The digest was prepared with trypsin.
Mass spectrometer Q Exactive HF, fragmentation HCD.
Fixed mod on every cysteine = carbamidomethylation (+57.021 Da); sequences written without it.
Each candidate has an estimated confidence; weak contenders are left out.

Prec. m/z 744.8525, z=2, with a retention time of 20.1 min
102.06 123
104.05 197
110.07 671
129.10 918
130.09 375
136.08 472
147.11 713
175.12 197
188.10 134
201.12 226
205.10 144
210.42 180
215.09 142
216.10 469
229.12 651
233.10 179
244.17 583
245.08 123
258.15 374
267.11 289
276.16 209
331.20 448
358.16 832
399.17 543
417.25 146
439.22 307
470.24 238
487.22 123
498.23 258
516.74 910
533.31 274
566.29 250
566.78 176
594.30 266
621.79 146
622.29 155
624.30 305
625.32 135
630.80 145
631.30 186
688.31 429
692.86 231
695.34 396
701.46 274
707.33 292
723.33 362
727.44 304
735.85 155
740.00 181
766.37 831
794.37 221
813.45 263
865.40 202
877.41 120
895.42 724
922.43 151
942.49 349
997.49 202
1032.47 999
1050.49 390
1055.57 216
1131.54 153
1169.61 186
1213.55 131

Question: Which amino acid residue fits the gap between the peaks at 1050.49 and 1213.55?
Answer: The spacing of 163.06 matches tyrosine (Y), whose residue mass is 163.06.

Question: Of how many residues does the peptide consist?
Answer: Peptide length = 13 residues.

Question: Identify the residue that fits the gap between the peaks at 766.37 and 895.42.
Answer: The gap equals 129.05 and corresponds to glutamate (E), which has a residue mass of 129.04.

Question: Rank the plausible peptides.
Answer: IDEVHEAAGQYEK (confidence 0.99)

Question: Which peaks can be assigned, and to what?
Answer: 1032.47: y9; 129.10: y1-H2O; 516.74: y9++; 358.16: b3; 766.37: y7; 895.42: y8; 147.11: y1; 110.07: immonium H; 229.12: b2; 136.08: immonium Y; 688.31: y12++; 695.34: y6; 1050.49: b10; 130.09: y1-NH3; 258.15: y2-H2O; 723.33: b6; 439.22: y3; 624.30: y5; 267.11: HE internal; 201.12: a2; 794.37: b7; 276.16: y2; 865.40: b8; 631.30: y11++ isotope; 622.29: y11-H2O++ isotope; 735.85: precursor-H2O++; 1131.54: y10; 922.43: b9; 621.79: y11-H2O++; 630.80: y11++; 1213.55: b11; 102.06: immonium E; 245.08: DE internal; 877.41: y8-H2O

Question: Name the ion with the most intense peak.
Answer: You are looking at y9 at m/z 1032.47, which corresponds to the last 9 residues (HEAAGQYEK), charge 1+.

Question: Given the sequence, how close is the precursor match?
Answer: The theoretical m/z is 744.8519, which gives an error of +0.8 ppm.

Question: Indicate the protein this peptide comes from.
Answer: Nesprin-1-like (LOC116308019, A0A6P8J3K3, Actinia tenebrosa), residues 7896 to 7908.

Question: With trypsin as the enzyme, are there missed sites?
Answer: None.